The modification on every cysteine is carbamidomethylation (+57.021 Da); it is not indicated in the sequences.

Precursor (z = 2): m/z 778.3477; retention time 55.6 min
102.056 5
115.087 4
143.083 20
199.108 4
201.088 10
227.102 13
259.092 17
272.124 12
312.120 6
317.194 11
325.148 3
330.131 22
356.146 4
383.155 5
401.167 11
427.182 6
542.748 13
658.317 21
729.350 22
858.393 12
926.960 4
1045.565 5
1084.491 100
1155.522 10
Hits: {"AAEEAPEEAPEDAAR": "secure, 99%"}
Formula: C63H98N18O28
Explained intensity: 96%
From protein: Protein lin-28 homolog A (LIN28A, Q9H9Z2)
Protein positions: 16-30
Measured neutral mass: 1554.681 Da
Peaks accounted for: 317.194 is y3, 658.317 is y6, 729.350 is y7, 858.393 is y8, 1084.491 is y10, 542.748 is y10++, 1155.522 is y11, 143.083 is b2, 272.124 is b3, 401.167 is b4, 383.155 is b4-H2O, 115.087 is a2, 199.108 is int(PE-CO), 201.088 is int(AE), 227.102 is int(PE), 259.092 is int(EE), 312.120 is int(AEE-H2O), 330.131 is int(AEE), 356.146 is int(PEE), 427.182 is int(EEAP), 102.056 is imm(E)

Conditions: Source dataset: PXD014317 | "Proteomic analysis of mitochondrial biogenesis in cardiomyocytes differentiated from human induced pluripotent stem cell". Organisms in this study: Homo sapiens and Mus musculus. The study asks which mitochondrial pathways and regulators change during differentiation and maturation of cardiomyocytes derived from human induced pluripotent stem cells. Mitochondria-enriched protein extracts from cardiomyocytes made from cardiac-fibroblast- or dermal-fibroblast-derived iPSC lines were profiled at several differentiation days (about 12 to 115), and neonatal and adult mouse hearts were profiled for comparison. The proteins had been digested by trypsin. Tandem mass spectra were obtained on Q Exactive.